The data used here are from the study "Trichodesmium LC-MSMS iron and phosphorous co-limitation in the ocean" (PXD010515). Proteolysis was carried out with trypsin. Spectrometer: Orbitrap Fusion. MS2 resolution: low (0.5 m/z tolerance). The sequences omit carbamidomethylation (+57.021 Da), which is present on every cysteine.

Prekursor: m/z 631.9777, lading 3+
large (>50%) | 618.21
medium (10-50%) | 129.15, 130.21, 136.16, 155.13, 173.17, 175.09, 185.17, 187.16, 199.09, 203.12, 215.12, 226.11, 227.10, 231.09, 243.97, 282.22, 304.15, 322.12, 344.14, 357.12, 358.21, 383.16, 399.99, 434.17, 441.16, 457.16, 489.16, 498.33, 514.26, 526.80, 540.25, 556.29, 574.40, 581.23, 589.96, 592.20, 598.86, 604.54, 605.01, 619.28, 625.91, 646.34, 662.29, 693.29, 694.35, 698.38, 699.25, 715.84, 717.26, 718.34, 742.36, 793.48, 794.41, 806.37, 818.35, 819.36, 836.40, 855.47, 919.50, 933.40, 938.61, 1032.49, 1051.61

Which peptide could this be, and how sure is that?
AYSLQDIGLDTVEANER
Est. probability: 0.99

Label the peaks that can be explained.
175.09 is y_1, 304.15 is y_2, 489.16 is y_4, 618.21 is y_5, 717.26 is y_6, 818.35 is y_7, 933.40 is y_8, 322.12 is b_3, 136.16 is imm Y, 619.28 is y_5 13C, 819.36 is y_7 13C

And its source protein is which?
Riboflavin biosynthesis protein RibBA (ribBA, Q10WC5), residues 319 to 335.

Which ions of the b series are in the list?
b3.

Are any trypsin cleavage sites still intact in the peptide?
Count: 0.